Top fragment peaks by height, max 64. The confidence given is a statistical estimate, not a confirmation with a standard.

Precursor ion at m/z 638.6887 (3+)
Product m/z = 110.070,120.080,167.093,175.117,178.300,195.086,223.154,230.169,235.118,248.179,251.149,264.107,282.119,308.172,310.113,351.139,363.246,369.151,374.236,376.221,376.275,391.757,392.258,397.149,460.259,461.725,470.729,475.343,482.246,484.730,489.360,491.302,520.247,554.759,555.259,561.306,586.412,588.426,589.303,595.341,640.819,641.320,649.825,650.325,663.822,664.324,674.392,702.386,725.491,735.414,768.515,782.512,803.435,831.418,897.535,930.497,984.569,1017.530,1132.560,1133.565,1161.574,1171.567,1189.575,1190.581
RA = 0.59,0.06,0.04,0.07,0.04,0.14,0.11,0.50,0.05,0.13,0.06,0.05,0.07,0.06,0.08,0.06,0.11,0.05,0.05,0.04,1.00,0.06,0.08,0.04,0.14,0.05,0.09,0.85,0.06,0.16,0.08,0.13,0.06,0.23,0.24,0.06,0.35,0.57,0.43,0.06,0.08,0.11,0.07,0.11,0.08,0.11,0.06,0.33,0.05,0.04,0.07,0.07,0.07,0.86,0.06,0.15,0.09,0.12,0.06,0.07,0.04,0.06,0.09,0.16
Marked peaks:
m/z 110.070: Imm-H
m/z 167.093: int(GH-28)
m/z 195.086: int(GH)
m/z 223.154: int(HL-28)
m/z 230.169: intact tag
m/z 251.149: int(HL)
m/z 308.172: int(GHL)
m/z 310.113: int(N[Deamidated]GH)
m/z 363.246: y4^2+
m/z 376.275: y1
m/z 391.757: y5^2+
m/z 397.149: int(SN[Deamidated]GH)
m/z 460.259: b2
m/z 475.343: y2
m/z 561.306: a3
m/z 588.426: y3
m/z 589.303: b3
m/z 663.822: b10^2+
m/z 664.324: b10^2+ M+1
m/z 674.392: a4
m/z 702.386: b4
m/z 725.491: y4
m/z 782.512: y5
m/z 897.535: y6
m/z 930.497: b6
m/z 984.569: y7
m/z 1017.530: b7
m/z 1132.560: b8
m/z 1133.565: b8 M+1
m/z 1171.567: b9-18
m/z 1189.575: b9
Rank 1: [TMT6plex]-TEELEVSN[Deamidated]GHLVK[TMT6plex]
Estimated confidence: 99%
Mods: a TMT 6/10/11-plex tag on the N-terminus, deamidation on N8 and a TMT 6/10/11-plex tag on K13
Chemical formula: C78[13C]8H142N18[15N]2O28
Intensity explained: 62%
Backbone bonds with an ion: 10 of 12
Observed mass: 1913.044 Da
Residues whose order the peaks leave open: T1-E2, E5-V6

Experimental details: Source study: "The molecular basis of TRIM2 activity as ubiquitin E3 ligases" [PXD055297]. Species in the dataset: Homo sapiens and Mus musculus. Sample details: method: TMT isobaric labelling, high pH reversed-phase fractionation, nanoLC-MS/MS DDA; fraction: fraction 7. Protease for the digest: trypsin. Fragmented by HCD.